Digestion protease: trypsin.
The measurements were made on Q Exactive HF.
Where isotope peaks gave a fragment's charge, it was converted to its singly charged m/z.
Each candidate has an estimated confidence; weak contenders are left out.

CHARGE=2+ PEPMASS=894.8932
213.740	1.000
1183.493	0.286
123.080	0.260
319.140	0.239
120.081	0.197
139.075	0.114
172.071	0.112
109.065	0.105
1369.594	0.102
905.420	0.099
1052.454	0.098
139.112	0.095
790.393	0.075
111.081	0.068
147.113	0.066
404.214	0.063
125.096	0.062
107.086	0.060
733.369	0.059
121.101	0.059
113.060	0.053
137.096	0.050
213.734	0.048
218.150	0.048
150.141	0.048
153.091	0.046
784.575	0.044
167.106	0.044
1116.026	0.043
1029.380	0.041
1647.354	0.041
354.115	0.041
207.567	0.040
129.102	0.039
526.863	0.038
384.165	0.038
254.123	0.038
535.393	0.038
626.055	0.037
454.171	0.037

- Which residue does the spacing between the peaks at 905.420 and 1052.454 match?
  Gap of 147.034 observed, consistent with residue mass 147.035 for methionine (M) with oxidation.

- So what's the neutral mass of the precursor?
  From (m/z − 1.00728) × 2 we get 1787.772 Da.

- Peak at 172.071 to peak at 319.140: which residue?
  That is a gap of 147.069, so it matches phenylalanine (F) (residue mass 147.068).

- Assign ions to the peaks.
  147.113 [y1]; 218.150 [y2]; 404.214 [y4]; 733.369 [y7]; 790.393 [y8]; 905.420 [y9]; 1052.454 [y10]; 1183.493 [y11]; 1369.594 [y13]; 172.071 [b2]; 319.140 [b3]; 129.102 [y1-H2O]; 120.081 [imm(F)]

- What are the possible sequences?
  NGFTSVMM(ox)DGSLEADAK
Assignment confidence: 95%

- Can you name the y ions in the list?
  y1, y2, y4, y7, y8, y9, y10, y11 and y13.

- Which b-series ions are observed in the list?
  b2 and b3.

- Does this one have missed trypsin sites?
  Zero missed sites.